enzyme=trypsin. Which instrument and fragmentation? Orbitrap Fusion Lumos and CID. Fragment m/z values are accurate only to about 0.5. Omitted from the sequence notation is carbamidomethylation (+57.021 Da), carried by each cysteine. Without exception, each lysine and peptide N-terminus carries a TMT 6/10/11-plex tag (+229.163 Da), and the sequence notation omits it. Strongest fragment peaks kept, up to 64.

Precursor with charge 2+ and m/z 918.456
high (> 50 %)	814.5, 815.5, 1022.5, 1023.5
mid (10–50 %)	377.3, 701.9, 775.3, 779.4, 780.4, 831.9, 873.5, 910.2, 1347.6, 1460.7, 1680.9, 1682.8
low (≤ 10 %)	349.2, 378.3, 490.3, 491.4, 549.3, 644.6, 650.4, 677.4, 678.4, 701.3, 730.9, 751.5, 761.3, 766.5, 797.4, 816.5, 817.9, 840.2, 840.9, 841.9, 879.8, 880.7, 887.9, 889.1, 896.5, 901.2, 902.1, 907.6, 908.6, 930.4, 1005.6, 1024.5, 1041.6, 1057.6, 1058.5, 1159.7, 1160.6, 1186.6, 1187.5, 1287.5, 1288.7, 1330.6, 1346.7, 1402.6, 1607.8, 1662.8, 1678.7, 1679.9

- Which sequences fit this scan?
  FICEQDHQNFLR
Estimated confidence: 0.99

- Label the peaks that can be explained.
  814.5  y(6)
1022.5  b(6)
377.3  b(1)
779.4  b(4)
1057.6  y(8)
490.3  b(2)
761.3  b(4)-H2O
1346.7  y(10)
650.4  b(3)
797.4  y(6)-NH3
549.3  y(4)
1005.6  b(6)-NH3
1186.6  y(9)
751.5  a(4)
1287.5  b(8)
677.4  y(5)
349.2  a(1)
1288.7  b(8) M+1
1159.7  b(7)
378.3  b(1) M+1

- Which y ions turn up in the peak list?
  y4, y5, y6, y8, y9 and y10.

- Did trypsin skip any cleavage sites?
  Zero.

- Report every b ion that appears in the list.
  b1, b2, b3, b4, b6, b7 and b8.